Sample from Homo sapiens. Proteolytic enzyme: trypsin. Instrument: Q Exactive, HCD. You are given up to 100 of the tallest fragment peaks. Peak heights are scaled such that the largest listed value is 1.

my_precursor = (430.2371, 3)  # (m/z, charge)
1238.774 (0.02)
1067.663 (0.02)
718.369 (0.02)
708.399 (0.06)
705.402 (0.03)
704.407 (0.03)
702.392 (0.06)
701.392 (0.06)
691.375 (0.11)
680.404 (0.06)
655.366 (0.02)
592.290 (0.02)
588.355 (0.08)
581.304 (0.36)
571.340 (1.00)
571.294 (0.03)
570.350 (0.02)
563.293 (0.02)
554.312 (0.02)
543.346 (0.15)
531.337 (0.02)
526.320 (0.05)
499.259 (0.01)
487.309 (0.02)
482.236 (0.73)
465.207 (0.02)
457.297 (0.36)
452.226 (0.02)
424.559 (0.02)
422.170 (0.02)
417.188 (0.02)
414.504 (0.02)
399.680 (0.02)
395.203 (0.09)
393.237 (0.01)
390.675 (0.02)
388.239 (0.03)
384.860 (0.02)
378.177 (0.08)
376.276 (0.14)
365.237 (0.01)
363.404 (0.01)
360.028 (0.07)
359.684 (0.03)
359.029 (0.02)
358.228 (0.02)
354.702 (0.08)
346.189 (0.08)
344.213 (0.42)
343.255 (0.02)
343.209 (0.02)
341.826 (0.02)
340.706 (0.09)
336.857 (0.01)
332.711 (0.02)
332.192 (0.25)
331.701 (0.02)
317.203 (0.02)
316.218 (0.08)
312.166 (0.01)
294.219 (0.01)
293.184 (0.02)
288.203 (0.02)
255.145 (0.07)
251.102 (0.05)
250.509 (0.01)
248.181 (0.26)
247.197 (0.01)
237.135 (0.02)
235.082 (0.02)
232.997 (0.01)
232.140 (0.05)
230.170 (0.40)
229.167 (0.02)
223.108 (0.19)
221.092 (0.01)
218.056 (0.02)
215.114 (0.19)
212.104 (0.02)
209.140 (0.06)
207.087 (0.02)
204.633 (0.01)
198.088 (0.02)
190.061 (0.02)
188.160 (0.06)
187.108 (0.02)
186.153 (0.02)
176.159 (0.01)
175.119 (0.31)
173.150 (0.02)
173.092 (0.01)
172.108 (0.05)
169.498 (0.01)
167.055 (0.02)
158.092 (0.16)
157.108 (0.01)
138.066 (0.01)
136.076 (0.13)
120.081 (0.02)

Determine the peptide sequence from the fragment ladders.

Neutral mass 1287.689 Da (precursor m/z 430.2371, 3+).

y series (read from the C-terminus; start 19.018, water plus a proton):
y1 175.119: +156.101 = R
y2 232.140: +57.021 = G
y3 395.203: +163.063 = Y
y4 482.236: +87.033 = S
y5 581.304: +99.068 = V
y6 718.369: +137.065 = H
Whole peptide (MH+) minus the last y ion: 570.33 = residues left unassigned

Reading from the N-terminal end, the b series starts at a proton (1.007):
b1 344.213: +343.206 = N with the terminal +229.16
b2 457.297: +113.084 = L/I
b3 571.340: +114.043 = N
b4 708.399: +137.059 = H

[TMT6plex]-NLNHVSYGR is the matched peptide, and its calculated mass is 1287.689 Da. Telling L from I takes more than these masses.

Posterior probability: 99%
Assigned peaks: 136.08 Y immonium, 157.11 y1-H2O, 158.09 y1-NH3, 175.12 y1, 187.11 int(VS), 209.14 int(HV-CO), 215.11 y2-NH3, 221.09 int(YG), 223.11 int(SY-CO), 230.17 intact tag, 232.14 y2, 237.14 int(HV), 251.10 int(SY), 316.22 a1, 344.21 b1, 346.19 b4-NH3(2+), 354.70 b4(2+), 359.68 y6(2+), 378.18 y3-NH3, 395.20 y3, 424.56 precursor-NH3(3+), 457.30 b2, 465.21 y4-NH3, 482.24 y4, 543.35 a3, 554.31 b3-NH3, 563.29 y5-H2O, 571.34 b3, 581.30 y5, 680.40 a4, 691.38 b4-NH3, 708.40 b4, 718.37 y6